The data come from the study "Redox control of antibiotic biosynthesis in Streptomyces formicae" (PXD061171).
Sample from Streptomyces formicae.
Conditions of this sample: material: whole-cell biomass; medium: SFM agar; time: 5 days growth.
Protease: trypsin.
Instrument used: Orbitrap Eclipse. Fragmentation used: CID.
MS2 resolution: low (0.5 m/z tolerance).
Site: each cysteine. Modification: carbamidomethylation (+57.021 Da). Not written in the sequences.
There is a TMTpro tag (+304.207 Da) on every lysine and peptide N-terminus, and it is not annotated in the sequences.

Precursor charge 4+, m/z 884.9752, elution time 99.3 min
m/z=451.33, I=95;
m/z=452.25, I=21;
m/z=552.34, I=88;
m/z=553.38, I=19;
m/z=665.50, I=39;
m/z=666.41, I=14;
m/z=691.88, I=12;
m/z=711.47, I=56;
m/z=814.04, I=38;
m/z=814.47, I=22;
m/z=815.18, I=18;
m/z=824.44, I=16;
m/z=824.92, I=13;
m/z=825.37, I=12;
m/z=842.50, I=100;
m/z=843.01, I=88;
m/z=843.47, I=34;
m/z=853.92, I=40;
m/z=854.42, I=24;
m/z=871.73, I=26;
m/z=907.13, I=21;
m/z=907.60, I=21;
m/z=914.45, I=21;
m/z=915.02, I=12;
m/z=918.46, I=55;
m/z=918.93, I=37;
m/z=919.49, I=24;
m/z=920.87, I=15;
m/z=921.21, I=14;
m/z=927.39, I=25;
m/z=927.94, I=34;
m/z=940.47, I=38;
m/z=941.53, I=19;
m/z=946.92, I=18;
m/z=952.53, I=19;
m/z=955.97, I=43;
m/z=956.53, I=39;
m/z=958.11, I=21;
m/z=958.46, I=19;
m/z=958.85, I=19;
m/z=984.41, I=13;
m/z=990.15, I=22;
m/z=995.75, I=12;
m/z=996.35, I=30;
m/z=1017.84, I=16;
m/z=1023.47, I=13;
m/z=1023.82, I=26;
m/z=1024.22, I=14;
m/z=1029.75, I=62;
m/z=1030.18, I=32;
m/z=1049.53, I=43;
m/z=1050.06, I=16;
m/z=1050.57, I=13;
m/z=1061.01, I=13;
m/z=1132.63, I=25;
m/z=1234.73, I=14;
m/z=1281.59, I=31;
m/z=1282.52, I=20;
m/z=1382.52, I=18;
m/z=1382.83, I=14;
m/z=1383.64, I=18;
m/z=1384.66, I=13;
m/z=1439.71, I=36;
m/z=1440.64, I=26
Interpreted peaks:
y15²⁺: 842.50
y1: 451.33
y2: 552.34
b14-H2O²⁺: 918.46
y19²⁺: 1049.53
b15²⁺: 955.97
y3: 665.50
y14²⁺: 814.04
b5: 940.47
b10: 1439.71
b8: 1281.59
b10 M+1: 1440.64
b14²⁺: 927.39
y16²⁺: 907.13
b8 M+1: 1282.52
y2 M+1: 553.38
b5 M+1: 941.53
b15-H2O²⁺: 946.92
b9: 1382.52
y3 M+1: 666.41
b17²⁺: 1061.01
Candidate: FICTNPDETGPSTEGPLPATGAVAALITK
Est. probability: 90%
Theoretical neutral mass: 3535.8729 Da; Mass error: -0.3 ppm; Share of listed intensity explained: 44%; Cleavages seen: 11 of 28; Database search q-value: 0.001; Source protein: Putative NagD-like phosphatase, Actinobacterial subfamily (KY5_2994c, A0A291Q8Q6); Protein positions: 145-173; Neutral mass: 3535.872 Da; Order not fixed by the main ion series: F1-N5, P6-E8, P11-T13, P16-L17, P18-L26